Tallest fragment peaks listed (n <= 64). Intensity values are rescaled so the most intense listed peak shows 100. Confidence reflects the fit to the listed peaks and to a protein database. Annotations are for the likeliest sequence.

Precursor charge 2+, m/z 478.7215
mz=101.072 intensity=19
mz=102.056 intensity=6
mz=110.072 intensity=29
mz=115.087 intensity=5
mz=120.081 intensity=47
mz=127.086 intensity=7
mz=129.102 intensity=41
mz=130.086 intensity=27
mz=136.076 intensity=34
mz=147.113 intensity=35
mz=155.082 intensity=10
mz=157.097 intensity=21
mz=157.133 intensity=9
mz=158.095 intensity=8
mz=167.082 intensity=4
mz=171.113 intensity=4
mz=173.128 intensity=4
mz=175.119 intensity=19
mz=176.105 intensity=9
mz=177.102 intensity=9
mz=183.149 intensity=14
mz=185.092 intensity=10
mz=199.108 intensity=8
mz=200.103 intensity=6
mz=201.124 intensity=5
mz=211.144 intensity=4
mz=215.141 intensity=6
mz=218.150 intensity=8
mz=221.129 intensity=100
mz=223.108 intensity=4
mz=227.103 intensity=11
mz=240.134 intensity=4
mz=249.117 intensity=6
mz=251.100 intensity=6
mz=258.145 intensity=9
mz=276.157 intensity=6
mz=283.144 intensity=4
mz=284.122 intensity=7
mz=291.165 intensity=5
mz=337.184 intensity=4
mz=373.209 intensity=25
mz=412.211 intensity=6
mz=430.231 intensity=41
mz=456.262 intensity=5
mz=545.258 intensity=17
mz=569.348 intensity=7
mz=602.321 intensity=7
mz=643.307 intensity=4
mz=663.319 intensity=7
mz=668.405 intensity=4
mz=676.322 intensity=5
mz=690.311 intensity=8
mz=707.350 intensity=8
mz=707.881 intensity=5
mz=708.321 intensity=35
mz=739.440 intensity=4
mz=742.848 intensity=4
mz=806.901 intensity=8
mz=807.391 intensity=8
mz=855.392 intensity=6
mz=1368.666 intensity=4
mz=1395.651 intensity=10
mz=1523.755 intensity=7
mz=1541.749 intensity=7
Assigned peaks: 221.129 a2; 120.081 immonium F; 129.102 y1-H2O; 430.231 y4; 708.321 y6; 147.113 y1; 136.076 immonium Y; 130.086 y1-NH3; 373.209 y3; 545.258 y5; 227.103 int(PE); 155.082 int(GP); 258.145 y2-H2O; 199.108 int(PE-CO); 690.311 y6-H2O; 127.086 int(GP-CO); 276.157 y2; 102.056 immonium E; 855.392 y7
Top hit: TFYDGPEK (high)
Error: -0.3 ppm
Intensity explained: 58%
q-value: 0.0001
Protein's organism: Rattus norvegicus
Neutral mass: 955.428 Da

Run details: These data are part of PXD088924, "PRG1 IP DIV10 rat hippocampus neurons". Material from Rattus norvegicus was analysed. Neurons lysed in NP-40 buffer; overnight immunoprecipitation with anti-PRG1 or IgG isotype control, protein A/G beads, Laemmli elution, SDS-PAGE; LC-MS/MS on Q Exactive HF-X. Sample conditions: material: primary hippocampal neurons, immunoprecipitate; time: 10 days in vitro. Proteolysis was carried out with trypsin. Measured on Q Exactive HF-X. Fragments with a clear isotope pattern were recalculated as singly charged ions.